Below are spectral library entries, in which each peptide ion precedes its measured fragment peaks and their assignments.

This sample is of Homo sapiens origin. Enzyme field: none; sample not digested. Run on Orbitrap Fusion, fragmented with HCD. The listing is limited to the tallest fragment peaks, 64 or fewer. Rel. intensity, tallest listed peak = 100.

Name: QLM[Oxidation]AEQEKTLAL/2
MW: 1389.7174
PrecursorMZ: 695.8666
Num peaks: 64
101.071 17 a1
120.081 28
129.066 10
129.102 49
132.102 30 y1
157.134 12
173.479 13
185.129 13 y2-H2O
187.145 22 int. TL-CO
196.145 26
197.129 31 int. TL-H2O
199.181 34
203.139 39 y2
214.156 38 a2
215.140 13 int. TL
224.140 24 b2-H2O
225.124 10 b2-NH3
227.176 20
240.098 11 int. EQ-H2O
240.135 20
242.151 21 b2
258.109 16 int. EQ
308.162 13
372.160 91 b3-NH3
389.187 14 b3
443.197 17 b4-NH3
508.243 11
518.232 13
520.748 11
522.317 36
529.756 12
538.762 9
545.369 11 y5
572.242 10 b5-NH3
577.287 9
580.806 11
585.798 14 b10-H2O^2+
586.295 17 b10-H2O^2+ isotope
589.267 12 b5
594.802 20 b10^2+
595.305 30
621.313 10 b11-H2O^2+
621.810 19 b11-NH3^2+
622.309 19 b11-NH3^2+ isotope
630.321 44 b11^2+
630.823 63 b11^2+ isotope
655.366 9
686.863 59 precursor-H2O^2+
687.364 100
802.471 10 y7
829.350 12 b7-NH3
846.376 10 b7
888.381 11
931.514 10 y8
1002.549 16 y9
1017.426 14
1035.452 9
1040.478 11
1041.477 13
1058.489 14 b9-NH3
1059.488 17 b9-NH3 isotope
1150.590 14
1164.499 22
1171.573 13 b10-NH3
Match confidence: near certain, 99%

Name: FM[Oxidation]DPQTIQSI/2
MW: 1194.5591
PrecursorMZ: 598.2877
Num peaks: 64
86.096 69 imm(L/I)
101.071 22 imm(Q)
110.071 8
120.081 27 imm(F)
129.102 17
132.102 38 y1
136.076 13
171.076 7
173.128 29
173.483 15
187.144 8 int. TI-CO
198.087 11 int. QS-H2O
199.071 7
201.123 13 y2-H2O
212.103 7
213.087 6 int. DP
214.086 25
215.139 6 int. TI
216.098 9 int. QS
219.134 92 y2
226.119 24 int. PQ
242.149 8 int. IQ
263.070 8 int. M[Oxidation]D
295.111 12 b2
309.156 30 int. PQT-H2O
311.171 6
312.156 8
327.166 17 int. PQT
329.182 39 y3-H2O
330.166 10 y3-NH3
346.141 6 b3-CH4SO
347.192 65 y3
359.647 7
410.138 35 b3
416.190 15
424.183 8
425.194 11
440.251 6 int. PQTI
442.192 7 int. DPQT
460.277 13 y4
489.224 12
523.732 8
524.220 8
532.740 29
537.266 6
541.260 7
545.241 6
561.324 11 y5
580.275 7
580.777 8
589.283 45 precursor-H2O^2+
613.751 6
635.249 30 b5
718.287 26 b6-H2O
736.296 40 b6
770.431 7
785.385 7 b7-CH4SO
786.437 7 y7
831.369 23 b7-H2O
849.380 100 b7
959.430 10 b8-H2O
977.439 71 b8
1046.458 8 b9-H2O
1064.474 8 b9
Match confidence: near certain, 99%

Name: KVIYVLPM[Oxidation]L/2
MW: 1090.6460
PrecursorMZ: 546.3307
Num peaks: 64
84.044 7
84.081 62 imm(K-NH3)
86.096 96 imm(L/I)
118.086 18
120.081 22
129.102 44
132.102 23 y1
136.076 13 imm(Y)
153.102 9
159.113 11
173.129 8
181.097 8
183.149 10
187.108 6
197.165 12
201.124 10
205.118 52
215.139 11 y2-CH4SO
233.150 13
243.134 6
245.096 32
249.160 6
277.155 12
279.138 15 y2
312.192 16 y3-CH4SO
313.260 6 a3
318.203 7
323.245 6 b3-H2O
341.255 14 b3
376.190 100 y3
376.222 13 int. VIY
443.255 6
443.757 13
478.268 9
480.784 14 b8^2+
486.771 6
487.273 30
489.275 55 y4
504.317 12 b4
514.332 11 precursor-CH4SO^2+
527.802 6
536.807 12
575.294 19
575.392 8 a5
576.297 36
603.387 67 b5
673.350 7
674.353 7
688.477 8 a6
716.471 86 b6
744.423 7
745.426 13
771.418 8
772.418 28
773.421 41
812.470 7
856.419 6
857.423 6
858.509 10
859.526 10
885.502 22
886.505 60
960.557 13 b8
973.538 8
Match confidence: near certain, 99%

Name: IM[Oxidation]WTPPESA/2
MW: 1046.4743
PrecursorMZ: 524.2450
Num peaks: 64
84.044 15 imm(E-H2O)
84.081 52
86.096 100 imm(L/I)
90.055 16 y1
101.071 7
102.055 14 imm(E)
108.044 5
110.071 19
118.086 9
120.081 32
129.102 52
130.065 8
132.102 12
136.076 19
159.076 10 y2-H2O
159.092 6 imm(W)
169.133 6
173.129 19
173.480 13
177.087 100 y2
180.102 48
185.165 6
187.144 10
195.113 14 int. PP
199.108 10 int. TP
201.123 10
215.139 6
219.134 6
227.103 18 int. PE
244.100 10
261.127 36 b2
288.119 6 y3-H2O
288.135 6 int. WT
296.161 6 int. TPP
309.160 9
323.157 6
324.155 41 int. PPE
334.122 7 int. M[Oxidation]W
371.683 8
385.172 7 y4-H2O
403.182 17 y4
411.188 9 int. PPES
419.195 6
436.205 14
447.206 11 b3
465.725 7
470.715 10
479.721 33
482.225 19 y5-H2O
500.235 85 y5
506.235 6
515.239 42 precursor-H2O^2+
520.266 8
522.428 8
530.243 14 b4-H2O
538.298 9
545.387 6
548.254 86 b4
548.607 6
601.282 7 y6
627.297 10 b5-H2O
645.307 16 b5
853.387 8 b7-H2O
871.400 75 b7
Match confidence: near certain, 99%

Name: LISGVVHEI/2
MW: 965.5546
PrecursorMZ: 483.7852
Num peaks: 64
82.265 3
84.081 6
86.096 100 imm(L/I)
110.071 23 imm(H)
116.070 2
118.086 4
120.081 3
129.102 6
132.102 2 y1
136.075 2
143.118 3
159.113 5
166.061 2
171.113 1
173.128 2 int. IS-CO
175.108 1
185.165 3
187.108 2
197.128 1
199.180 66 a2
201.123 2 int. IS
205.118 8
209.139 2 int. VH-CO
213.160 1
220.108 2
227.175 32 b2
229.155 4
237.135 7 int. VH
239.114 4 int. HE-CO
243.134 3 y2-H2O
244.129 7 int. SGV
249.098 3 int. HE-H2O
267.109 11 int. HE
285.119 2
314.207 3 b3
336.166 2
341.193 2
362.182 2
366.177 3 int. VHE
370.701 2 y7^2+
380.193 1 y3-H2O
398.203 20 y3
424.753 2
425.254 2
435.234 2
452.261 6
462.245 1
470.296 2 b5
474.779 10 precursor-H2O^2+
480.256 9
497.271 8 y4
581.304 2
596.340 1 y5
607.768 1
609.298 12
620.387 3
648.382 6
653.360 6 y6
722.382 4 y7-H2O
733.471 2
740.392 92 y7
755.391 4
761.465 8
853.475 5 y8
Match confidence: near certain, 99%

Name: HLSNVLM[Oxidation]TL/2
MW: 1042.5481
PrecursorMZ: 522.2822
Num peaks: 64
84.044 6
84.081 14
86.096 81 imm(L/I)
87.055 3 imm(N)
110.071 37 imm(H)
118.086 3
120.081 9
129.102 18
132.102 23 y1
136.075 5
138.066 3
143.118 3
155.118 3
169.133 4
173.128 9 int. LS-CO
173.482 6
178.134 5
180.102 4
187.144 12
200.139 4
201.123 5 int. LS
202.082 4 int. SN
215.139 12 y2-H2O
223.155 22 a2
228.134 3
233.150 56 y2
249.090 9 int. M[Oxidation]T
251.150 35 b2
298.176 8
299.061 5
300.062 6
301.059 6
301.151 6 int. SNV
332.693 9 b6^2+
338.182 4 b3
362.175 15 y3-H2O
380.185 14 y3
406.211 28 b7^2+
414.235 4 int. LSNV
434.215 5 b4-H2O
438.211 3
442.738 5
447.729 6 b8-H2O^2+
452.226 19 b4
456.734 32 b8^2+
475.258 4 y4-H2O
481.277 8
490.281 6 precursor-CH4SO^2+
493.268 6 y4
504.271 7
506.106 4
506.273 3
513.277 100 precursor-H2O^2+
533.283 4 b5-H2O
551.294 65 b5
636.382 6 a6
647.353 3 b6-NH3
664.378 58 b6
714.415 6
747.414 5 b7-CH4SO
811.412 64 b7
817.424 5
894.449 3 b8-H2O
912.460 12 b8
Match confidence: near certain, 99%